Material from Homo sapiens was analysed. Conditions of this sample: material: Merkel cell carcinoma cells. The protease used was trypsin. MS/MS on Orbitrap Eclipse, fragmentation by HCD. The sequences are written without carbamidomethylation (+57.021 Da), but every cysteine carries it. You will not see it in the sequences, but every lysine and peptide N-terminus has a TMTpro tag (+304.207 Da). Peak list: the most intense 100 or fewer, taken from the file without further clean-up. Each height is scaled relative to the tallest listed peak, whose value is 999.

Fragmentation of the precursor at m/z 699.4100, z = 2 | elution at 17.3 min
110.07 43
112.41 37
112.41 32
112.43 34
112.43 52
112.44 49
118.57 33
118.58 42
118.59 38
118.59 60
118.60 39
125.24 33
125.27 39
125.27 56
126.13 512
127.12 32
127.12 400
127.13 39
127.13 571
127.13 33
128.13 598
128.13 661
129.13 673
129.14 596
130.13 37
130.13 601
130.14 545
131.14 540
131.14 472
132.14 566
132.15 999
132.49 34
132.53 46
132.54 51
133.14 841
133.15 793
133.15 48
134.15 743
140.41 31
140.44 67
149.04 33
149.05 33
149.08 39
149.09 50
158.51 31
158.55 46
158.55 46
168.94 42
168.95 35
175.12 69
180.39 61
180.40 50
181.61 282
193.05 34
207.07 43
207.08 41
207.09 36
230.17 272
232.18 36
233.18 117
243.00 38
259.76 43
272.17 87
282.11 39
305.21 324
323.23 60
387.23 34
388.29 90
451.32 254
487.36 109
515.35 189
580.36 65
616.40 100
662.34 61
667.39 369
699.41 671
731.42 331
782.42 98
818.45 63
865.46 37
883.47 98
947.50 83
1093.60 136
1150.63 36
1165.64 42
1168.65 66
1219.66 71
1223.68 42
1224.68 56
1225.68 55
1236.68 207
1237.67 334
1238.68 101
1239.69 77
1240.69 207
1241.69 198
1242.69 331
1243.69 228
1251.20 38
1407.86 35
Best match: PLTDSEK
Probability: 95%
Elemental formula: C49[13C]14H106N10[15N]4O20
Precursor mass error: -0.3 ppm
Explained intensity: 73%
Cleavages seen: 5 of 6
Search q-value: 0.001
Organism: Homo sapiens
Measured neutral mass: 1396.805 Da
Residues whose order the peaks leave open: P1-L2
Peak identities:
m/z 126.13: reporter ion
m/z 127.12: reporter ion
m/z 127.12: reporter ion
m/z 127.13: reporter ion
m/z 127.13: reporter ion
m/z 127.13: reporter ion
m/z 128.13: reporter ion
m/z 128.13: reporter ion
m/z 129.13: reporter ion
m/z 129.14: reporter ion
m/z 130.13: reporter ion
m/z 130.13: reporter ion
m/z 130.14: reporter ion
m/z 131.14: reporter ion
m/z 131.14: reporter ion
m/z 132.14: reporter ion
m/z 132.15: reporter ion
m/z 133.14: reporter ion
m/z 133.15: reporter ion
m/z 133.15: reporter ion
m/z 134.15: reporter ion
m/z 305.21: tag ion
m/z 451.32: y1+
m/z 487.36: a2+
m/z 515.35: b2+
m/z 580.36: y2+
m/z 616.40: b3+
m/z 667.39: y3+
m/z 699.41: p++
m/z 731.42: b4+
m/z 782.42: y4+
m/z 818.45: b5+
m/z 865.46: y5-H2O+
m/z 883.47: y5+
m/z 947.50: b6+